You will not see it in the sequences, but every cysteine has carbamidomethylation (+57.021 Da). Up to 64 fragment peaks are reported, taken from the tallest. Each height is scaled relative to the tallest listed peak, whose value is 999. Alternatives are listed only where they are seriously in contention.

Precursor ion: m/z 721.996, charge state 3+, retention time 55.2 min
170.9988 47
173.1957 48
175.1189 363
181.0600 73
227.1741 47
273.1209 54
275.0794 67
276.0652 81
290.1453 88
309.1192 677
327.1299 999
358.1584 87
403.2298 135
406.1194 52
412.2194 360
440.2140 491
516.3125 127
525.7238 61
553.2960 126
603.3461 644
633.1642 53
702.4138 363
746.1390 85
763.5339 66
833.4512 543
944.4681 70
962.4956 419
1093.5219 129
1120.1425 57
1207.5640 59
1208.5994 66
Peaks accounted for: 175.1189 [y1], 290.1453 [y2], 403.2298 [y3], 516.3125 [y4], 603.3461 [y5], 702.4138 [y6], 833.4512 [y7], 962.4956 [y8], 327.1299 [b3], 440.2140 [b4], 553.2960 [b5], 273.1209 [y2-NH3], 181.0600 [b2-H2O], 309.1192 [b3-H2O], 412.2194 [a4], 227.1741 [internal IL], 275.0794 [internal CN], 276.0652 [internal DC], 358.1584 [internal LED], 406.1194 [internal CNM]
Peptide call: [-17.0265]-QSQILEDCNMEMVSLLDR (99%)
PTMs: cyclisation to pyroglutamate on the N-terminus
Calculated monoisotopic mass: 2162.9646 Da
Share of listed intensity explained: 89%
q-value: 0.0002
Protein match: Rhoptry kinase family protein ROP39 (BN1205_072800, V4Z9F7)
Protein positions: 160-177
Taxon: Toxoplasma gondii
Measured neutral mass: 2162.966 Da

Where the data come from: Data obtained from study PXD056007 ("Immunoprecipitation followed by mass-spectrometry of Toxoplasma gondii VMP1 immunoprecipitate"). Sampled organism(s): Toxoplasma gondii RH. Conditions of this sample: strain: RH TIR1; material: tachyzoites grown in human foreskin fibroblasts; genotype: VMP1 auxin-inducible degron, HA-tagged; treatment: no auxin (IAA); time: 48 h post-infection; extract: anti-HA immunoprecipitate. Proteins were digested with trypsin. MS instrument: Q Exactive HF | fragmentation: HCD.